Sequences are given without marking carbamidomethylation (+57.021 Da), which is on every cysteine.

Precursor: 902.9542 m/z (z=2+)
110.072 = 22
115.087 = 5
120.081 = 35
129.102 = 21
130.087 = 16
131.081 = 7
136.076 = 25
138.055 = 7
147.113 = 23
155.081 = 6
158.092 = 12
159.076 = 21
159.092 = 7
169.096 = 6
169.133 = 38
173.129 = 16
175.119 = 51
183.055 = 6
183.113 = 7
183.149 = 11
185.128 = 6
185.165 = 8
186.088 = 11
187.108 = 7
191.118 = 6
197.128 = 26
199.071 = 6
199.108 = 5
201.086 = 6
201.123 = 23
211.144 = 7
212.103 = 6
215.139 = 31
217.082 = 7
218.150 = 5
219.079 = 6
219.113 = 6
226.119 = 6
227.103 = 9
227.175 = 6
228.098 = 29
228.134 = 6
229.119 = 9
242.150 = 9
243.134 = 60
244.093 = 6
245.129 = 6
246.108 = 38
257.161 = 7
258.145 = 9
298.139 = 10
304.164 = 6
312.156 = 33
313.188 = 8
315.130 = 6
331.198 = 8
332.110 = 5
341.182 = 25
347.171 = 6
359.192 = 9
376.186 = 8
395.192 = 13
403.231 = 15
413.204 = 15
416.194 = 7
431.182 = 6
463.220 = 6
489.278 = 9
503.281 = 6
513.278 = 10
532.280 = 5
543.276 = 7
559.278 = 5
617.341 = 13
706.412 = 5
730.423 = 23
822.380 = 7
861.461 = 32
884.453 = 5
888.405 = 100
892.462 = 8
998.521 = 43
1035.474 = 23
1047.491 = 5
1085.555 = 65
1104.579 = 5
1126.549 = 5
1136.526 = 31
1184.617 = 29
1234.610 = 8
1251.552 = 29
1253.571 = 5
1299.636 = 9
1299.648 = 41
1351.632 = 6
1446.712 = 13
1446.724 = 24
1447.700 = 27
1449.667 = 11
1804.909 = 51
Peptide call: SASIFDVSHMLQTNVR 0.99
Precursor error: +0.0 ppm
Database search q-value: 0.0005
Residues whose order the peaks leave open: S1-A2, T13-V15
Peaks accounted for: 110.072: H immonium, 120.081: F immonium, 131.081: a2, 158.092: y1-17, 159.076: b2, 175.119: y1, 228.098: b3-18, 246.108: b3, 257.161: y2-17, 331.198: a4, 341.182: b4-18, 359.192: b4, 376.186: IFD internal, 463.220: SIFD internal, 489.278: y4, 543.276: y9^2, 617.341: y5, 730.423: y6, 861.461: y7, 998.521: y8, 1085.555: y9, 1184.617: y10, 1299.648: y11, 1446.712: y12, 1804.909: p

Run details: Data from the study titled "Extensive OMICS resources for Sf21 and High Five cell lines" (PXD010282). Species listed for the study: Spodoptera frugiperda and Trichoplusia ni. Recorded for this sample: strain: Sf21; material: cells; extract: tryptic peptides, high pH reversed-phase prefractionated; method: MaxQuant Andromeda peak list, HCD FTMS. Cleaved with trypsin. Fragments with a clear isotope pattern were recalculated as singly charged ions.